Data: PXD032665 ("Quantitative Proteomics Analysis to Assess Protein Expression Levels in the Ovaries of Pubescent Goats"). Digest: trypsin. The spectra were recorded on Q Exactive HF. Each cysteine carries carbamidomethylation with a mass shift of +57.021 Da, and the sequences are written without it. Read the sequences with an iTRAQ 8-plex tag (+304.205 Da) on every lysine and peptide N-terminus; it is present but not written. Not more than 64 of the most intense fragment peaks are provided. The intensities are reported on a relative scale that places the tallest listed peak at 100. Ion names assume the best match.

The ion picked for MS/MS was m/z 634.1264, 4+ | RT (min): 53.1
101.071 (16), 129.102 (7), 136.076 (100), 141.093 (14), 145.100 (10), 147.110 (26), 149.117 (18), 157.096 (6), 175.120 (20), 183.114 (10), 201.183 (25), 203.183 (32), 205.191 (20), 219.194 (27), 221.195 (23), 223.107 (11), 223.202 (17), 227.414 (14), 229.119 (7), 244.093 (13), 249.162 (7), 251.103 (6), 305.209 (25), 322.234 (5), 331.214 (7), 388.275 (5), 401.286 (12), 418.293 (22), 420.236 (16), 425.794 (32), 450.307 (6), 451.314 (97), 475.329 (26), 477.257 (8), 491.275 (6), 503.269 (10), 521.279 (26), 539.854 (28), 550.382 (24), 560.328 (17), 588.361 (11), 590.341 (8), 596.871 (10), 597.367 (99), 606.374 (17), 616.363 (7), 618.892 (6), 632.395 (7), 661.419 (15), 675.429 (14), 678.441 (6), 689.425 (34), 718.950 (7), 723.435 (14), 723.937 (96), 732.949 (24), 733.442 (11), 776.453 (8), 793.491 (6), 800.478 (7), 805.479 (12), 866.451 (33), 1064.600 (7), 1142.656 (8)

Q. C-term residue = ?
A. It is lysine (K).

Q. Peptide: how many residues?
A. Its length is 14 residues.

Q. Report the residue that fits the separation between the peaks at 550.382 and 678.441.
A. The match is glutamine (Q): gap 128.059, residue mass 128.059.

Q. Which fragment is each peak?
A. 101.071 immonium Q | 136.076 immonium Y | 223.107 internal SY-CO | 244.093 internal DQ | 251.103 internal SY | 305.209 tag ion | 331.214 y3-NH3++ | 418.293 b1 | 425.794 b2++ | 451.314 y1 | 475.329 b3++ | 539.854 b4++ | 550.382 y2 | 588.361 b5-H2O++ | 597.367 b5++ | 661.419 y3-NH3 | 678.441 y3 | 689.425 b7++ | 723.937 b8-H2O++ | 732.949 b8++

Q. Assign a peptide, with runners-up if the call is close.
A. LKVEDALSYLDQVK, almost certain

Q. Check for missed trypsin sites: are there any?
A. 1 found, after K2.